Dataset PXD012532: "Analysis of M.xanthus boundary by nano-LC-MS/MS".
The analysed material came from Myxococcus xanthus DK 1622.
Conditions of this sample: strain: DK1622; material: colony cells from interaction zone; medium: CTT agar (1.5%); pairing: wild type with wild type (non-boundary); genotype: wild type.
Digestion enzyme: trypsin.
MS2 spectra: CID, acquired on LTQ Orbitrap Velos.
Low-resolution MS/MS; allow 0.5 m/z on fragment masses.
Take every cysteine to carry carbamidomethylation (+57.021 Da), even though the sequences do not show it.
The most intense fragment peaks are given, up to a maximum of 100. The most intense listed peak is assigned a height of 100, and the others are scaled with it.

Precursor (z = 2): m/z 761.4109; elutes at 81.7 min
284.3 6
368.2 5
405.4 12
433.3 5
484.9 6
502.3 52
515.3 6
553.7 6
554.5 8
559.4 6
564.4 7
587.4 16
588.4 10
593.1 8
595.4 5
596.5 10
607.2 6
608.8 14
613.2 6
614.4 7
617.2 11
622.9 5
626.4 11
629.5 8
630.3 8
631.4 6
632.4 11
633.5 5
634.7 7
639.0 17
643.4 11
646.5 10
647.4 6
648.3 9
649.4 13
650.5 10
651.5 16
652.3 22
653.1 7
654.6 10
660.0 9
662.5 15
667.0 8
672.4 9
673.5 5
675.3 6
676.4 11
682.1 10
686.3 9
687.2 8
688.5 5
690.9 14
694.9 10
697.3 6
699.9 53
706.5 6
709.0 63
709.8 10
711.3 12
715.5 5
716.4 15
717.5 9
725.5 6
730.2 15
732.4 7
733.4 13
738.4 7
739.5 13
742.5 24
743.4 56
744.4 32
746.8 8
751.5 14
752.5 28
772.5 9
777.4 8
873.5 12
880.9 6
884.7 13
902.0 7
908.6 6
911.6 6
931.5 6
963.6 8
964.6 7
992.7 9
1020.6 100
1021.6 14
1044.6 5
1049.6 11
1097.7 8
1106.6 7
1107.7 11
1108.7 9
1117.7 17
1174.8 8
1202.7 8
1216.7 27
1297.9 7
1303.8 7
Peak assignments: 649.4: y6, 963.6: y10, 1020.6: y11, 559.4: b5, 772.5: b8, 873.5: b9, 1216.7: b12, 1303.8: b13, 709.0: b14^2, 732.4: y7-H2O, 699.9: b14-H2O^2, 405.4: y4 or b3, 502.3: y5 or b4, 1117.7: y12 or b11, 752.5: precursor-H2O^2, 1021.6: y11+i
Plausible peptides:
* TFRPGGGVTFPVSLS, confident, 99%
Modified residues: none
Formula: C70H108N18O20
Mass error: +5.6 ppm
Share of listed intensity explained: 34%
Protein's organism: Myxococcus xanthus
Residues whose order the peaks leave open: T1-P4, G6-V8, F10-V12